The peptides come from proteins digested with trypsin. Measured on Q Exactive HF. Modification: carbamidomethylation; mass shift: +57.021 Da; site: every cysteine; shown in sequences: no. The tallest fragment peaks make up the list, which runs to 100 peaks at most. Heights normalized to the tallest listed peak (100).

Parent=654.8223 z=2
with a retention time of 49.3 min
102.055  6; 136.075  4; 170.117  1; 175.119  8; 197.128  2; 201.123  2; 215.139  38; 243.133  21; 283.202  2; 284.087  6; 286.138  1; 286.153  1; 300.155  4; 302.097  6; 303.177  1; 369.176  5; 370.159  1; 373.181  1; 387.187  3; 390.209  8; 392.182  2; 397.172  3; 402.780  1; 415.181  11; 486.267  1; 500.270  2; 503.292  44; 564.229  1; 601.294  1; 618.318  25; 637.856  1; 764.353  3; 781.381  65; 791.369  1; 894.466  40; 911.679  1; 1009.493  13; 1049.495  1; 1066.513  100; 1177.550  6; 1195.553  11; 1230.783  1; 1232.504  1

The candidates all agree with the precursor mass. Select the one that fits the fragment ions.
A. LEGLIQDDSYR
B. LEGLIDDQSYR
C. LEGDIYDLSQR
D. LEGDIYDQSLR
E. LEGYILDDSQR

Answer C: LEGDIYDLSQR. Per candidate, the matched b and y ions number 6 for A, 6 for B, 13 for C, 11 for D and 8 for E.

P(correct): 99%
Peak assignments: y9 (1066.513), y6 (781.381), y4 (503.292), y7 (894.466), a2 (215.139), y5 (618.318), b2 (243.133), y8 (1009.493), b4 (415.181), y10 (1195.553), y3 (390.209), y1 (175.119), immonium E (102.055), y10-H2O (1177.550), internal EGD (302.097), internal EGD-H2O (284.087), b3 (300.155), immonium Y (136.075), b4-H2O (397.172), a4 (387.187), y6-NH3 (764.353), internal LS (201.123), internal DIY (392.182), y3-NH3 (373.181), y9-NH3 (1049.495), internal GDI (286.138), y2 (303.177), y2-NH3 (286.153), y5-NH3 (601.294), y4-NH3 (486.267)